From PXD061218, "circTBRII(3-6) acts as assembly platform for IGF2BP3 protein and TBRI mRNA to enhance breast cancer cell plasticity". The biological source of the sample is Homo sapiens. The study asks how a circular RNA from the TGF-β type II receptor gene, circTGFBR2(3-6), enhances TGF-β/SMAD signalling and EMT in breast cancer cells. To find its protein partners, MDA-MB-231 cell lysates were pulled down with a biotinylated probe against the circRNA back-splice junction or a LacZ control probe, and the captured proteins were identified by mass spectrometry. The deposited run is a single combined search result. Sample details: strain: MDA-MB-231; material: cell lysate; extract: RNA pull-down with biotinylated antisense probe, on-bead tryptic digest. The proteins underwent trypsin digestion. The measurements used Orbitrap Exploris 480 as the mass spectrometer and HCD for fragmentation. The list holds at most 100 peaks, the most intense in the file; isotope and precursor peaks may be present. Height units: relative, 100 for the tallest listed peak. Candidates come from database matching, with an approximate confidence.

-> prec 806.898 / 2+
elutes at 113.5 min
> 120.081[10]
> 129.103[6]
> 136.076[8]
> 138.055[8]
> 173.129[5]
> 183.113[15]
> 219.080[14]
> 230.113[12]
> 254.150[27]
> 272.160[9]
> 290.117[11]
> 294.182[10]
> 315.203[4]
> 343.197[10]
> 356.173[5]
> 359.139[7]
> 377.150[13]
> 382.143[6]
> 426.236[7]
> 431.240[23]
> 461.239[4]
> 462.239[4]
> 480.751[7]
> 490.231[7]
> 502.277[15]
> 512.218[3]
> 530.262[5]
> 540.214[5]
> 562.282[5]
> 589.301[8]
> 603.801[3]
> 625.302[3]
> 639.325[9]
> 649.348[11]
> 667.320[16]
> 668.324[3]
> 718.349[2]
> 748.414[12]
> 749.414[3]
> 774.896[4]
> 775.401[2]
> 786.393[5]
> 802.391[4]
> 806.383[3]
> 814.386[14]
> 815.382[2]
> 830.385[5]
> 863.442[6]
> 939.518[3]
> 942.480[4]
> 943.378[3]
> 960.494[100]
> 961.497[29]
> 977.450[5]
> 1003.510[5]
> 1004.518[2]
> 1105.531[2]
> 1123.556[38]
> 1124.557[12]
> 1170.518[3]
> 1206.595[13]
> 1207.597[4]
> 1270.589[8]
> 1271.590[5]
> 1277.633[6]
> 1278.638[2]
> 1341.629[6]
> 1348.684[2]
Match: LSAAM[+15.9949]YPDVFAHFK (99%)
Mods: oxidation on M5; Chemical formula: C76H109N17O20S; Explained intensity: 84%; Backbone bonds with an ion: 10 of 13; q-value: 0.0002; Source protein: Pyruvate carboxylase, mitochondrial (PC, P11498); Protein positions: 1008-1021; Taxon: Homo sapiens; Termini: one end was not made by the enzyme
Peak annotations: 120.08 (imm(F)), 129.10 (y1-H2O), 136.08 (imm(Y)), 173.13 (a2), 183.11 (b2-H2O), 219.08 (internal AM[+15.9949]), 230.11 (internal SAA), 254.15 (b3-H2O), 272.16 (b3), 290.12 (internal AAM[+15.9949]), 294.18 (y2), 315.20 (a4), 343.20 (b4), 356.17 (internal FAH), 377.15 (internal SAAM[+15.9949]), 382.14 (internal AM[+15.9949]Y), 426.24 (b5-CH4SO), 431.24 (y3), 462.24 (a5), 480.75 (y8²⁺), 490.23 (b5), 502.28 (y4), 530.26 (internal PDVFA), 562.28 (y9²⁺), 589.30 (b6-CH4SO), 649.35 (y5), 667.32 (internal PDVFAH), 668.32 (internal PDVFAH 13C), 748.41 (y6), 749.41 (y6 13C), 774.90 (p-CH4SO²⁺), 775.40 (p-CH4SO²⁺ 13C), 863.44 (y7), 942.48 (y8-H2O), 960.49 (y8), 961.50 (y8 13C), 1123.56 (y9), 1124.56 (y9 13C), 1206.60 (y10-CH4SO), 1207.60 (y10-CH4SO 13C), 1270.59 (y10), 1271.59 (y10 13C), 1277.63 (y11-CH4SO), 1278.64 (y11-CH4SO 13C), 1341.63 (y11)